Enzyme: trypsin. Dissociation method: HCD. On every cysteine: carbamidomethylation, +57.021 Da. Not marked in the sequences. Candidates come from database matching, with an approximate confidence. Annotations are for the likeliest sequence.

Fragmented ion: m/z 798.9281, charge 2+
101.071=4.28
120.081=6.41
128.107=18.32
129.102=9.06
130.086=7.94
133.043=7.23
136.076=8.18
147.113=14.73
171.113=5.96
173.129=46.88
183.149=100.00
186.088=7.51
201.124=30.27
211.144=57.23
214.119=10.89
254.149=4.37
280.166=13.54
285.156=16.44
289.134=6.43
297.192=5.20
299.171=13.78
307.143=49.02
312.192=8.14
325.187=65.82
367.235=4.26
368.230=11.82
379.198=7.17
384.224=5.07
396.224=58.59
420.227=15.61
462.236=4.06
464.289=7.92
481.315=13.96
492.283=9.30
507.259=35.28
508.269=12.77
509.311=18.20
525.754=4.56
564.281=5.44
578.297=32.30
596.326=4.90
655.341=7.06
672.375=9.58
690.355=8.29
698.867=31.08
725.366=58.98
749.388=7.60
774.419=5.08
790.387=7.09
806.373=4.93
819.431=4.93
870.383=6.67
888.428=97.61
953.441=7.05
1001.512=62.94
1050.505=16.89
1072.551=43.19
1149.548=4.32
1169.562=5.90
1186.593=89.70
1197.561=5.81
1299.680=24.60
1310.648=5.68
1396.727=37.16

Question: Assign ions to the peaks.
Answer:
  183.15 int(PL-CO)
  888.43 y7
  1186.59 y10
  325.19 int(PLN)
  1001.51 y8
  725.37 y6
  396.22 int(PLNA)
  211.14 int(PL)
  307.14 y2
  173.13 a2
  1072.55 y9
  1396.73 y12
  507.26 y4
  578.30 y5
  698.87 y12++
  201.12 b2
  1299.68 y11
  509.31 int(PLNAL)
  420.23 y3
  147.11 y1
  299.17 int(LNA)
  280.17 b3-H2O
  672.38 int(PLNALY)
  129.10 y1-H2O
  690.36 y12-NH3++
  136.08 imm Y
  312.19 int(TPL)
  130.09 y1-NH3
  749.39 y13++
  186.09 int(NA)
  133.04 imm C(cam)
  289.13 y2-H2O
  120.08 imm F
  1169.56 y10-NH3
  462.24 int(NALY)

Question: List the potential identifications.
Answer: VTPLNALYFASLCK - secure

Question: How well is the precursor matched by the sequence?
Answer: From the calculated m/z, 798.9264, an error of +2.2 ppm follows.

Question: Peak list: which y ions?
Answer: y1, y2, y3, y4, y5, y6, y7, y8, y9, y10, y11, y12 and y13.